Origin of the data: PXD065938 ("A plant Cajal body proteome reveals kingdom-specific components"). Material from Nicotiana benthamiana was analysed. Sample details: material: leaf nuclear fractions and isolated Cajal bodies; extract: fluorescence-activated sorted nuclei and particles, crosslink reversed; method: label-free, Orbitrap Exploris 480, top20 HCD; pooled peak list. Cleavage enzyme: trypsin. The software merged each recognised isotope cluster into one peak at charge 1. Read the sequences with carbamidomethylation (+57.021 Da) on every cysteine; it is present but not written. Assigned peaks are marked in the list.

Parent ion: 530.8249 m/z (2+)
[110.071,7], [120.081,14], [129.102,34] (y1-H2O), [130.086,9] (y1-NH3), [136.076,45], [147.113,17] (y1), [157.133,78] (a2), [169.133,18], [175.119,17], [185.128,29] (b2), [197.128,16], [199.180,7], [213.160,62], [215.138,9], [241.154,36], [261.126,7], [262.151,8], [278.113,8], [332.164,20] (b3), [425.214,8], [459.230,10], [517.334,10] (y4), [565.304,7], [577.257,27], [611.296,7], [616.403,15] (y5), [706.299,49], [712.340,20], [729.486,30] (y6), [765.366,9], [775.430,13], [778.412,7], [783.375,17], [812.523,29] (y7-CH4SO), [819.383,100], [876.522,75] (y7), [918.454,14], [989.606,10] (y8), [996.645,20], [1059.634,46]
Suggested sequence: AIM(ox)LVELKK
Conf.: confident
Formula: C48H89N11O13S
Monoisotopic mass: 1059.6362 Da
Intensity explained: 37%
Cleavages seen: 6 of 8
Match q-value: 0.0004